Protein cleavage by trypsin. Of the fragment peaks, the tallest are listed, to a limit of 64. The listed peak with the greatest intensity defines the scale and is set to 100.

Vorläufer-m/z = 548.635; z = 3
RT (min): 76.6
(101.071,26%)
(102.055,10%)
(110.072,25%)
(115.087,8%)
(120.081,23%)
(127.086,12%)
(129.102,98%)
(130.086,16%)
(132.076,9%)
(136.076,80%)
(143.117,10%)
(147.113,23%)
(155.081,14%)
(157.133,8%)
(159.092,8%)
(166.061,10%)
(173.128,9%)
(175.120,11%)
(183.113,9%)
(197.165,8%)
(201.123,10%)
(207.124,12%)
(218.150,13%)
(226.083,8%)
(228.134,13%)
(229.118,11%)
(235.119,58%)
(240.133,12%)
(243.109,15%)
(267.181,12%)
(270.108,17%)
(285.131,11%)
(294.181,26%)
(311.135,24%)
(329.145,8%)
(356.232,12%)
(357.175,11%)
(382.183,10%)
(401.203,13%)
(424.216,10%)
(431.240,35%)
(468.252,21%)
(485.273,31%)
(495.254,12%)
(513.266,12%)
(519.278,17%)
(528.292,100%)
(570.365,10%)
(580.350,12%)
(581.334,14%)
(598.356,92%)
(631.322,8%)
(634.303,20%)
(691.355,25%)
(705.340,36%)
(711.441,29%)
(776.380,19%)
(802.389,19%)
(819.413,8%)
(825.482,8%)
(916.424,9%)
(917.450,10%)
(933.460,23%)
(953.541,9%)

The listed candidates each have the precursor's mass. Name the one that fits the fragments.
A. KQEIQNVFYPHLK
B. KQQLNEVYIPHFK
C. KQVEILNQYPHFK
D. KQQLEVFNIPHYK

It's C: KQVEILNQYPHFK. Matches (b and y ions) = 1 for A, 4 for B, 13 for C and 1 for D.

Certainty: very high, 99%
Ions assigned:
101.071	immonium Q
102.055	immonium E
110.072	immonium H
120.081	b2-H2O++
129.102	y1-H2O
130.086	y1-NH3
136.076	immonium Y
147.113	y1
201.123	VE-CO internal
207.124	PH-CO internal
228.134	QV internal
229.118	VE internal
235.119	PH internal
240.133	b2-NH3
243.109	NQ internal
294.181	y2
356.232	b3
357.175	QVE internal
431.240	y3
485.273	b4
528.292	y4
570.365	a5
580.350	b5-H2O
581.334	b5-NH3
598.356	b5
691.355	y5
711.441	b6
802.389	y6-NH3
819.413	y6
825.482	b7
916.424	y7-NH3
933.460	y7
953.541	b8